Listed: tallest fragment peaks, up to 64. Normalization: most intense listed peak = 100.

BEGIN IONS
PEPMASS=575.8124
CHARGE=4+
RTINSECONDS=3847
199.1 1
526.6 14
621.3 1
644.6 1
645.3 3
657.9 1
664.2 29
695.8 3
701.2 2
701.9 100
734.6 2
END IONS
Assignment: VVIGANDLTHLGQEVEVHTIR
P(correct): 90%
Modified residues: none; Calculated monoisotopic mass: 2299.2284 Da; Mass error: -3.5 ppm; Share of listed intensity explained: 11%; Backbone bonds with an ion: 3 of 20; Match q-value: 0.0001
Assigned peaks: 199.1 [b2], 526.6 [y4], 734.6 [y20+++]

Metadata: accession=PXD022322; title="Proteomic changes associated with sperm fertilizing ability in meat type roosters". Sample organism: Gallus gallus. Conditions of this sample: material: spermatozoa. Cleavage enzyme: trypsin. Data were collected on LTQ Orbitrap Velos. Fragments were measured at unit resolution, so match them within 0.5 m/z.